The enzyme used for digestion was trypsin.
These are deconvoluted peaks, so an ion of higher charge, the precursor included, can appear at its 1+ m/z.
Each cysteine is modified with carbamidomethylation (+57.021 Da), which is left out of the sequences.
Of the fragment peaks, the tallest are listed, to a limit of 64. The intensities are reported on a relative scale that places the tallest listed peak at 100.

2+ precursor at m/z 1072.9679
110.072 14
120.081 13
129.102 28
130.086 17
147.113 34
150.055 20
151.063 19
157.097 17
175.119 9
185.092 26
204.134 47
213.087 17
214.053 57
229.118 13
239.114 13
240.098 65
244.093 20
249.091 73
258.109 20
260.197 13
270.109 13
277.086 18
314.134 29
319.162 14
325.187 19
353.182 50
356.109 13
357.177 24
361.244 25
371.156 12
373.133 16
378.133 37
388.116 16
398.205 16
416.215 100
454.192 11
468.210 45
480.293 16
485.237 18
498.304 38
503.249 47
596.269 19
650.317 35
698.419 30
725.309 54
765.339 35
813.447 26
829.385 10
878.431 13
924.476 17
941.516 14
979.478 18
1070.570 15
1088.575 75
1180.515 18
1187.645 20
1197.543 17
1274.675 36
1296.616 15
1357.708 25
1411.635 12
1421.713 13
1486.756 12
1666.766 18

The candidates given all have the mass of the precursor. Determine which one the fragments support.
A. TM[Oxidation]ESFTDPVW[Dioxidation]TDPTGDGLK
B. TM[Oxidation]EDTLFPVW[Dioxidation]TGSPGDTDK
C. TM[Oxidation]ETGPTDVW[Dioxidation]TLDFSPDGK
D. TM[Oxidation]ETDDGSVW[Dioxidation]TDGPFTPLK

Option: C; peptide: TM[Oxidation]ETGPTDVW[Dioxidation]TLDFSPDGK. Matched b and y ions per candidate: 4 for A, 3 for B, 15 for C and 5 for D.

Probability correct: 90%
Annotation:
| m/z | ion |
|---|---|
| 147.113 | y_1 |
| 204.134 | y_2 |
| 319.162 | y_3 |
| 416.215 | y_4 |
| 503.249 | y_5 |
| 650.317 | y_6 |
| 765.339 | y_7 |
| 878.431 | y_8 |
| 979.478 | y_9 |
| 1197.543 | y_10 |
| 1296.616 | y_11 |
| 1411.635 | y_12 |
| 1666.766 | y_15 |
| 249.091 | b_2 |
| 378.133 | b_3 |
| 129.102 | y_1-18 |
| 130.086 | y_1-17 |
| 398.205 | y_4-18 |
| 485.237 | y_5-18 |
| 1180.515 | y_10-17 |
| 185.092 | b_2-64 |
| 314.134 | b_3-64 |
| 270.109 | int. PDG |
| 357.177 | int. TGPT |
| 371.156 | int. GPTD |
| 120.081 | imm F |